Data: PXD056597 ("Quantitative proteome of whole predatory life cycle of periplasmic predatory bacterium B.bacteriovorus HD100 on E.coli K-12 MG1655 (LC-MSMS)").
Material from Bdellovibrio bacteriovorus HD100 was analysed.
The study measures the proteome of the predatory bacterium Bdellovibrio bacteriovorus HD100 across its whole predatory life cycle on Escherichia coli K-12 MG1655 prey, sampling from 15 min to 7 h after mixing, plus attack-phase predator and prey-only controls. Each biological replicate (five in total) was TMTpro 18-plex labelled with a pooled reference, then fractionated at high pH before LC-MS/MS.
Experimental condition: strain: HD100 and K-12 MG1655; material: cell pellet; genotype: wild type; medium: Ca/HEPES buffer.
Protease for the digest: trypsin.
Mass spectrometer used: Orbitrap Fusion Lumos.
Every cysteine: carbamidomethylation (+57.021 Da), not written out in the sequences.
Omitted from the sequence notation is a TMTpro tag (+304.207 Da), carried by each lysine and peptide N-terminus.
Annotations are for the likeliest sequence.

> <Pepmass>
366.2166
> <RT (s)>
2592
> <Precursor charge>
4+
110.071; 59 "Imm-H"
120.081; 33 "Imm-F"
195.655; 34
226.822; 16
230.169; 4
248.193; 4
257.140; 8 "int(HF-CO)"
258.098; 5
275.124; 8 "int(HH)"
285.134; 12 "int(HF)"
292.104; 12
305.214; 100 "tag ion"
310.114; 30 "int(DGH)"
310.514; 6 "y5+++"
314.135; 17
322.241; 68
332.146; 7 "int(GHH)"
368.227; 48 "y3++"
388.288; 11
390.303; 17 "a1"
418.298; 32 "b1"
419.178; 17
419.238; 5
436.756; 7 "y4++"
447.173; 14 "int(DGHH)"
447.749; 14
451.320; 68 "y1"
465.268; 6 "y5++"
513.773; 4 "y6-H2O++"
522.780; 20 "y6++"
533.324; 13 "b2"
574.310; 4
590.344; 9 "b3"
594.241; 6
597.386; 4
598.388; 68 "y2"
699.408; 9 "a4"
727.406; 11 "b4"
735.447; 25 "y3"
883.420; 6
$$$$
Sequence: IDGHHFK
Confidence in the match: 99%
PTMs: only the fixed ones
Elemental formula: C55[13C]14H106N14[15N]4O16
Precursor error: -0.8 ppm
Matched intensity: 73%
Cleavages seen: 6 of 6
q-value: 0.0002
Organism: Bdellovibrio bacteriovorus
Precursor neutral mass: 1460.837 Da
Order taken from the database: none